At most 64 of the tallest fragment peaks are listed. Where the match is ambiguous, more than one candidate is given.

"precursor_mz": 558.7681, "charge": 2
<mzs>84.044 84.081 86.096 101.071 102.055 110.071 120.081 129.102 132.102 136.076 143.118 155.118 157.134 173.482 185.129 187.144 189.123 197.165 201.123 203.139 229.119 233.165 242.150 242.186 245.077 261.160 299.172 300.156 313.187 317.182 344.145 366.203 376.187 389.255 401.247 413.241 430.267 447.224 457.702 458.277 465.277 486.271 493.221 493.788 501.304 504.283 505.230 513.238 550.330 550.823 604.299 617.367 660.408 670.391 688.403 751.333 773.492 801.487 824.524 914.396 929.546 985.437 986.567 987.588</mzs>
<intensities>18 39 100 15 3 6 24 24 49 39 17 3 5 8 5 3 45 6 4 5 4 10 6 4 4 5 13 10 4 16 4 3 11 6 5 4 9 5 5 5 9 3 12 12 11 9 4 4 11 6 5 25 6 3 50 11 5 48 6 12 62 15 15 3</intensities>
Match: FLDEVM[+15.9949]YAL
Confidence: 0.99
Chemical formula: C52H77N9O16S
Calculated monoisotopic mass: 1115.5209 Da
Precursor mass error: +0.7 ppm
Share of listed intensity explained: 37%
Backbone bonds with an ion: 7 of 8
Taxon: Homo sapiens
Observed mass: 1115.522 Da
What each peak is:
- y1+, 132.102
- y2+, 203.139
- y3+, 366.203
- y4+, 513.238
- b2+, 261.160
- b3+, 376.187
- b4+, 505.230
- b5+, 604.299
- b6+, 751.333
- b7+, 914.396
- b8+, 985.437
- y2-H2O+, 185.129
- a2+, 233.165
- internal DEV, 344.145
- imm E-H2O, 84.044
- imm L/I, 86.096
- imm E, 102.055
- imm F, 120.081
- imm Y, 136.076
Probable co-eluting peptide: KLFDLALQGL, 2+, precursor 559.33. Ions: y2+ 189.123, b2+ 242.186, y3+ 317.182, b3+ 389.255, y4+ 430.267, y5+ 501.304, b4+ 504.283, b5+ 617.367, b6+ 688.403, b7+ 801.487, b8+ 929.546, b9+ 986.567

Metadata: Sample source (organism): Homo sapiens. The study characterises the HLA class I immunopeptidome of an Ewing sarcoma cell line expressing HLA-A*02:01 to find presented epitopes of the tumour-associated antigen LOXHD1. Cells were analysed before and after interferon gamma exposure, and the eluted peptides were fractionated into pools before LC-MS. Conditions of this sample: run type: fraction series; strain: SK-N-MC expressing HLA-A*02:01; material: cells; health: Ewing sarcoma; treatment: interferon gamma; dose: 100 IU/mL; time: 24 h; extract: HLA class I peptides (bb7.2 immunoprecipitation); fraction: 7. No protease digestion was performed before the peptides were measured. Spectra from Orbitrap Fusion, fragmentation method HCD.